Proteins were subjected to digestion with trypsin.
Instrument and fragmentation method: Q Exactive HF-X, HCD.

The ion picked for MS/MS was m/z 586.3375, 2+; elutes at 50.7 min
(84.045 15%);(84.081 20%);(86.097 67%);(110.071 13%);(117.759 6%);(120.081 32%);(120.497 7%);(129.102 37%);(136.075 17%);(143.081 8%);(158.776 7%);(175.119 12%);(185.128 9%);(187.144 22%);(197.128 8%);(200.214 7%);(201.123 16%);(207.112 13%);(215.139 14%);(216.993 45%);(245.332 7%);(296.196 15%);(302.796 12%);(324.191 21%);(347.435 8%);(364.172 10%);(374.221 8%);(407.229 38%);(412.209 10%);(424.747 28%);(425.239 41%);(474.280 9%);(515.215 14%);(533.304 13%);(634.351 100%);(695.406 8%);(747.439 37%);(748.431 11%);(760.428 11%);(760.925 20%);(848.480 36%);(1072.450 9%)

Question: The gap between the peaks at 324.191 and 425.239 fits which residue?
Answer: The spacing of 101.048 matches threonine (T), whose residue mass is 101.048.

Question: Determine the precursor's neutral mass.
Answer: 1170.660 Da; that is (m/z − 1.00728) times 2.

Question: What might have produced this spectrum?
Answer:
- (pyro)-QLVTITTREK (confident, 99%)

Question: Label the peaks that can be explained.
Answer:
m/z 634.351: y(5)
m/z 86.097: imm(L/I)
m/z 425.239: b(4)
m/z 407.229: b(4)-H2O
m/z 747.439: y(6)
m/z 129.102: y(1)-H2O
m/z 848.480: y(7)
m/z 424.747: y(7)++
m/z 187.144: int(TI-CO)
m/z 324.191: b(3)
m/z 84.081: imm(K-NH3)
m/z 201.123: int(VT)
m/z 84.045: a(1)
m/z 296.196: a(3)
m/z 215.139: int(TI)
m/z 533.304: y(4)
m/z 207.112: b(2)-H2O
m/z 474.280: y(8)++
m/z 374.221: y(6)++
m/z 197.128: a(2)

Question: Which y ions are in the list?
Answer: y4, y5, y6, y7 and y8.

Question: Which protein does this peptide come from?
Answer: ARF GTPase-activating protein GIT1 (Git1, Q68FF6), residues 759 to 768.